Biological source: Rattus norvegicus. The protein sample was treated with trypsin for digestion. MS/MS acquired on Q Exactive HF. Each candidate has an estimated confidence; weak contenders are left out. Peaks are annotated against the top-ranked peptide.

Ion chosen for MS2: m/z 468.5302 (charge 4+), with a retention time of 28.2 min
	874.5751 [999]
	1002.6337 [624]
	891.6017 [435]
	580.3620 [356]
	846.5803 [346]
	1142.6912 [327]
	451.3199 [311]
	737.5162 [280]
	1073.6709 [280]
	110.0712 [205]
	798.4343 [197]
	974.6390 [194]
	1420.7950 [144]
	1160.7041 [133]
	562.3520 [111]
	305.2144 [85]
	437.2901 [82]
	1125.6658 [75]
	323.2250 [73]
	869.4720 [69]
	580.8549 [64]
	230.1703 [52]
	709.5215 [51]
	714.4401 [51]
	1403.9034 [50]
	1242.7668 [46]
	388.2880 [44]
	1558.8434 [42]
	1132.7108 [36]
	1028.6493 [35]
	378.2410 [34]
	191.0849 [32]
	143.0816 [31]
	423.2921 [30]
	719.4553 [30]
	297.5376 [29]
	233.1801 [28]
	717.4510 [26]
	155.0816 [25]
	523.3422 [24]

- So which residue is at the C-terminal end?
  Lysine (K)

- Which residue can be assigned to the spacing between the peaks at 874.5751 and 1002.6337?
  Gap 128.0586: glutamine (Q), residue mass 128.0586.

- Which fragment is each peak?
  451.3199 y1+, 580.3620 y2+, 798.4343 y4+, 869.4720 y5+, 737.5162 b1+, 874.5751 b2+, 1002.6337 b3+, 1073.6709 b4+, 1160.7041 b5+, 580.8549 b5++, 1420.7950 b7+, 562.3520 y2-H2O+, 1142.6912 b5-H2O+, 709.5215 a1+, 846.5803 a2+, 974.6390 a3+, 1132.7108 a5+, 110.0712 imm(H), 305.2144 tag ion

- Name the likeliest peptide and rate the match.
  [+304.2071]-K[+304.2071]HQASMEK[+304.2071]
Estimated probability: 0.99

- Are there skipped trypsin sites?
  Yes; the enzyme missed 1, after K1.

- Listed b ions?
  b1, b2, b3, b4, b5 and b7.